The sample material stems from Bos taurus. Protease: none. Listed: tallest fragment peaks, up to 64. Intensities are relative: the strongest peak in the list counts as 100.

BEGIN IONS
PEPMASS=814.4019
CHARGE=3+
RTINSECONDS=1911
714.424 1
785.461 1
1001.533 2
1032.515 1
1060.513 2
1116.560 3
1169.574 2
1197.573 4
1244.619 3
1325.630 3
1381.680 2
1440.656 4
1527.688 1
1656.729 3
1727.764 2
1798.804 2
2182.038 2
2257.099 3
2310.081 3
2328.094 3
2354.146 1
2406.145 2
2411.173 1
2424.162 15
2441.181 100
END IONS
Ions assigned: 714.424 -> y6; 785.461 -> y7; 1001.533 -> y9; 1116.560 -> y10; 1244.619 -> y11; 1381.680 -> y12; 2257.099 -> y19; 2354.146 -> y20; 1060.513 -> b9; 1197.573 -> b10; 1325.630 -> b11; 1440.656 -> b12; 1527.688 -> b13; 1656.729 -> b14; 1727.764 -> b15; 1798.804 -> b16; 2182.038 -> b19; 2310.081 -> b20; 1032.515 -> a9; 1169.574 -> a10; 2441.181 -> precursor
Top candidate: SPSQVRQNYHQDSEAAINRQI (firm)
Modifications: none
Elemental formula: C101H161N35O36
Calculated mass: 2440.1843 Da
Error: -0.2 ppm
Intensity explained: 87%